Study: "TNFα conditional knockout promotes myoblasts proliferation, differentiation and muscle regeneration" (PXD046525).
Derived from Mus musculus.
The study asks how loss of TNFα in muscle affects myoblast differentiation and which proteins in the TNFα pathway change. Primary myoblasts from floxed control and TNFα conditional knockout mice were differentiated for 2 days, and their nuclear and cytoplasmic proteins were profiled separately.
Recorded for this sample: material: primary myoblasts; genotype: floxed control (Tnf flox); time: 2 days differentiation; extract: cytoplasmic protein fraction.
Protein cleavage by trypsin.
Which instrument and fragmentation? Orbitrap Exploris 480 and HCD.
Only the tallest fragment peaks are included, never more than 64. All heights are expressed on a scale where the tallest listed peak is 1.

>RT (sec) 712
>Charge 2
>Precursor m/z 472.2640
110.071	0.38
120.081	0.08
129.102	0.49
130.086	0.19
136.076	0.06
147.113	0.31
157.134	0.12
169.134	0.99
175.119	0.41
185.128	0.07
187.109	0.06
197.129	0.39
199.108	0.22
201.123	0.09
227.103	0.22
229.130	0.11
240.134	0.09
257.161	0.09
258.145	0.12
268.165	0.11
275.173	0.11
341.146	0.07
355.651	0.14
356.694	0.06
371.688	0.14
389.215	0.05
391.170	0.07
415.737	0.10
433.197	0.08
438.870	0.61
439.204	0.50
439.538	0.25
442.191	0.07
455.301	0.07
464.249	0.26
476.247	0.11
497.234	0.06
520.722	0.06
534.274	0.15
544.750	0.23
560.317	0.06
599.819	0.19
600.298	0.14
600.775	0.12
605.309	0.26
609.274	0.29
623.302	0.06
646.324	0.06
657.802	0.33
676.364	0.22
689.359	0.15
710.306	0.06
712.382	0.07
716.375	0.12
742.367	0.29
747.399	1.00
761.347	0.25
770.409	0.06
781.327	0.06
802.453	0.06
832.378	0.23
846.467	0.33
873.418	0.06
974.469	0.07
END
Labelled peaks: 147.11 = y1+ +K; 275.17 = y2+ +Q; 389.22 = y4+ +GG; 476.25 = y5+ +S; 676.36 = y7+ +SL; 747.40 = y8+ +A; 846.47 = y9+ +V; 197.13 = b2+ +PV; 268.17 = b3+ +A; 129.10 = y1-H2O+; 130.09 = y1-NH3+; 257.16 = y2-H2O+; 258.15 = y2-NH3+; 169.13 = a2+
Proposed sequence: PVASLSGGQK
Chance of being right: 99%
PTMs: none; Calculated mass: 942.5134 Da; Precursor mass error: +0.0 ppm; Bonds covered: 7 of 9; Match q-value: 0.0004; Protein match: ATP-binding cassette sub-family F member 3 (Abcf3, Q8K268); Organism: Mus musculus